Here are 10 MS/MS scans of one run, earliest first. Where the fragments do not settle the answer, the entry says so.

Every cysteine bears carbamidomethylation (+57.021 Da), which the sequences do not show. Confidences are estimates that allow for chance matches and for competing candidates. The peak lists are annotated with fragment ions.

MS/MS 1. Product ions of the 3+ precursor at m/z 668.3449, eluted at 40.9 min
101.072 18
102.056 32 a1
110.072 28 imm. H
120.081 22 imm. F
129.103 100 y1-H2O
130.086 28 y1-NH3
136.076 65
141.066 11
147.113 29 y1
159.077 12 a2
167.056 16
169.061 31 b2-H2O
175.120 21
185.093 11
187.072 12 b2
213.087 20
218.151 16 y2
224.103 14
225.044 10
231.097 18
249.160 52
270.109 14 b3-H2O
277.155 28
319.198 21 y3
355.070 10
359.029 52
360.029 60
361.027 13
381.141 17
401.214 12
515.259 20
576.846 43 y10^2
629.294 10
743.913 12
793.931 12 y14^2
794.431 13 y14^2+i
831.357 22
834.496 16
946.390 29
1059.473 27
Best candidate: EGTETFADHREGILKTAK
Match probability: 0.90

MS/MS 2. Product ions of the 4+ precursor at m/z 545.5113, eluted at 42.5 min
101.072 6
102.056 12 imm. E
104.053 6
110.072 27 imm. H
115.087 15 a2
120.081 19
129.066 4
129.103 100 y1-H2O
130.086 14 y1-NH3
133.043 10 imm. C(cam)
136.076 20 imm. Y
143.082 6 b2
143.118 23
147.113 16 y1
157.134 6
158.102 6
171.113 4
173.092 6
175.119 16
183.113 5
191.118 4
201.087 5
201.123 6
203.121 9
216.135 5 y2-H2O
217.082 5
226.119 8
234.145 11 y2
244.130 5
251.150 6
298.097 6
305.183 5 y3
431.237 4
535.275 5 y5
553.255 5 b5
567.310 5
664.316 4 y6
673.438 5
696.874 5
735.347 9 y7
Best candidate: AACHLKLEDYDKAETEASK
Match probability: 0.90

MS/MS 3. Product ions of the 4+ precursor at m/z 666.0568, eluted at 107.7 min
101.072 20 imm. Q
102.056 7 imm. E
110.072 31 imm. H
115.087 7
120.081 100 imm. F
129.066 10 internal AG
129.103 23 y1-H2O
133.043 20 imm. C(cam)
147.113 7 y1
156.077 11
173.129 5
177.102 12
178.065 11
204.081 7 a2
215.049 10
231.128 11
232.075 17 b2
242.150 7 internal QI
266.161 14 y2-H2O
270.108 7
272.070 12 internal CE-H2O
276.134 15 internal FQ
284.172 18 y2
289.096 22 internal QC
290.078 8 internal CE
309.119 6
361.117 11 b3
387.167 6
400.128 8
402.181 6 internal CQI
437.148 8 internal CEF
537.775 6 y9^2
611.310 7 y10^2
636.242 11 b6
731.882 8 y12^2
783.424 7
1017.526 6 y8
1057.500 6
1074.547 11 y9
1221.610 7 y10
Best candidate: ACEFAGFQCQIQFGPHNEQKHK
Match probability: 0.90

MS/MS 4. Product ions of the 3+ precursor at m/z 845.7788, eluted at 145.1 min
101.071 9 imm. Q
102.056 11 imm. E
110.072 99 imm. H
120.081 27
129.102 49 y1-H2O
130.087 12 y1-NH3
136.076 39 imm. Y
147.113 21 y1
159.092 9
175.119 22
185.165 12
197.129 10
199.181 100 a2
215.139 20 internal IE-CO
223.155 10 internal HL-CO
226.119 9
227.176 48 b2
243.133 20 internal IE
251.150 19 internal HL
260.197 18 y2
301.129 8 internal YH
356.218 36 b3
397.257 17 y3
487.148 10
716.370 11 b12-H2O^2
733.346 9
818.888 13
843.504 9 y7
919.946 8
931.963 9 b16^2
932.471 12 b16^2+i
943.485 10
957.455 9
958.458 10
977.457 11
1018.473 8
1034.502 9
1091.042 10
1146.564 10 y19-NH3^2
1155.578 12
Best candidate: LIELLDSDRQEHQDLGLYHLK
Match probability: 0.90

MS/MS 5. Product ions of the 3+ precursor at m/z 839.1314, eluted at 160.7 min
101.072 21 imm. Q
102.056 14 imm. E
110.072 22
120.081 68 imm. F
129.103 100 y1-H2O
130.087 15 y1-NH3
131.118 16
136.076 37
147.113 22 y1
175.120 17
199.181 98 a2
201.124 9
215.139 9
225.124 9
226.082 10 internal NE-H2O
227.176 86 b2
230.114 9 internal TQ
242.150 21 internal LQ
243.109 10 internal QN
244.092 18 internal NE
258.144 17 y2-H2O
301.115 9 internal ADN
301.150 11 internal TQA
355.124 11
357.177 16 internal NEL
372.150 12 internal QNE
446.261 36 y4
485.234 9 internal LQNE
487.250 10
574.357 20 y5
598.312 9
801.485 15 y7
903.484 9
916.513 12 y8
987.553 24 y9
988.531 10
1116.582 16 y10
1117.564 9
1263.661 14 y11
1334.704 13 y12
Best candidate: LLLQNELKTQAFEADNLKGLEK
Match probability: 0.90

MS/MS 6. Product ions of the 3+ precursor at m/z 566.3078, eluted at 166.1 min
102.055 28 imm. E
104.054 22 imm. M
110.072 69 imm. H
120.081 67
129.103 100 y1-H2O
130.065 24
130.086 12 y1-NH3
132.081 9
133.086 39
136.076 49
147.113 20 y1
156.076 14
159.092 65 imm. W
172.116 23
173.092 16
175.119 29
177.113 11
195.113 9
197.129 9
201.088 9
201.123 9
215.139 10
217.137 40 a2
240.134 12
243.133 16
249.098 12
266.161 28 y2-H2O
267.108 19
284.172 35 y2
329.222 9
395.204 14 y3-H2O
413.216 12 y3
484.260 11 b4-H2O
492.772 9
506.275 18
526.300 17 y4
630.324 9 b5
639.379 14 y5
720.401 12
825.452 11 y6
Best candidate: MIKEQIEWLIEHK
Match probability: 0.99

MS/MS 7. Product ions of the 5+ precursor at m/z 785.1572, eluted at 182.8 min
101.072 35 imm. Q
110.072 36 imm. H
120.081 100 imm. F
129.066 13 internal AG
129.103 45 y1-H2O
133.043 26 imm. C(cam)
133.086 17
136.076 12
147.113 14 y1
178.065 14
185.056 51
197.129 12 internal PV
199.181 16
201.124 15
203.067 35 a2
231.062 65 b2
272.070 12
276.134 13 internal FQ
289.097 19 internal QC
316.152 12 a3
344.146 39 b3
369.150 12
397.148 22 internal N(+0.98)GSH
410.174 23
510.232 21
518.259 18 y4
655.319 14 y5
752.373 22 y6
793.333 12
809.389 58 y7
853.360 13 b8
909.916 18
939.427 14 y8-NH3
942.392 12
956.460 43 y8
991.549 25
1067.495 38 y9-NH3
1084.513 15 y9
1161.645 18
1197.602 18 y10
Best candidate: DDILN(+0.98)GSHPVSFDKACEFAGFQCQIQFGPHNEQK
Match probability: 0.50
Other contenders: DDILNGSHPVSFDKACEFAGFQCQ(+0.98)IQFGPHNEQK (confidence 0.20); DDILNGSHPVSFDKACEFAGFQ(+0.98)CQIQFGPHNEQK (confidence 0.20)
Too few site-determining ions to place the modification firmly.

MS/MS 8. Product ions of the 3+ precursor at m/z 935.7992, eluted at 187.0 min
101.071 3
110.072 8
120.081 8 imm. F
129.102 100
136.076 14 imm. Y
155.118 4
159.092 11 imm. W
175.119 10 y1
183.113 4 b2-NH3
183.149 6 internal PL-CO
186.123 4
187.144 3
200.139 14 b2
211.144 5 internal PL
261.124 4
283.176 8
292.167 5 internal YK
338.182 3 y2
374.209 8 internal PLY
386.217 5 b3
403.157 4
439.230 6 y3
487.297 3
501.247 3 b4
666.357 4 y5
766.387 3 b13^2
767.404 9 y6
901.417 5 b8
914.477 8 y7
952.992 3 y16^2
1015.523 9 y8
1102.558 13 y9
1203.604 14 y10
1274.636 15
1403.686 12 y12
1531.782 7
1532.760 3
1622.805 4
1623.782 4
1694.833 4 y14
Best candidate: AKWDTANNPLYKEATSTFTNITYR
Match probability: 0.99

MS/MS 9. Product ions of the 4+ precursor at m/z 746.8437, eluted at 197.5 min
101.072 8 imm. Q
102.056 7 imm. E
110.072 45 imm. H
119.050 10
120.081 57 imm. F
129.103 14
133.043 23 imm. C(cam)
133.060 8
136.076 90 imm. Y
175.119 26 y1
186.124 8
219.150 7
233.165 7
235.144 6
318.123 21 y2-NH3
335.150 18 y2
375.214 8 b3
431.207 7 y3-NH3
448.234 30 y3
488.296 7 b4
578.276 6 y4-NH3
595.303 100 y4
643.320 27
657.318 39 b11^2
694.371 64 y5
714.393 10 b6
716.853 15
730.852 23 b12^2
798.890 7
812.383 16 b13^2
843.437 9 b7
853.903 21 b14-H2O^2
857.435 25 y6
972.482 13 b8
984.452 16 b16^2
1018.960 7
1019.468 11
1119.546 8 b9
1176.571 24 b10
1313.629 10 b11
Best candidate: FARLPEEEFGHFYTQDCYVFLCR
Match probability: 0.99

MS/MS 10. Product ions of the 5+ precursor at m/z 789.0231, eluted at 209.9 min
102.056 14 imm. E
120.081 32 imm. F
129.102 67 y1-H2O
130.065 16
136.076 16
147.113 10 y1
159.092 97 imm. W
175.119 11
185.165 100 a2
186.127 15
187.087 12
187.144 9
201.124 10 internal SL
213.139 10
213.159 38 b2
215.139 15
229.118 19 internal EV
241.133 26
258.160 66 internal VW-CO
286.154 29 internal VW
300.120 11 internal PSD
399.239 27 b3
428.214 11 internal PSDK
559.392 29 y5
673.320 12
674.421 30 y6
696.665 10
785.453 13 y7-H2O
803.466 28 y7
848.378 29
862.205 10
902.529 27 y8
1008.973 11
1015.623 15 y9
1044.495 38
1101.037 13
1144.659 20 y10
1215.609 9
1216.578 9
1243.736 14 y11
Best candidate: LVWVPSDKSGFEPASLKEEVGEEAIVELVEN(+0.98)GKKVK
Match probability: 0.90

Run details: The sample material stems from Homo sapiens. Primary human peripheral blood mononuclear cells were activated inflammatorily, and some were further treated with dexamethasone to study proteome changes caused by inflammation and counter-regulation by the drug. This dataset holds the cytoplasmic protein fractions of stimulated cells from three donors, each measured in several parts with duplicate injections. Sample conditions: material: peripheral blood mononuclear cells; treatment: inflammatory stimulation; extract: cytoplasmic protein fraction; method: Q Exactive, shotgun LC-MS/MS. The protease here was trypsin. The peptide ions were fragmented by HCD.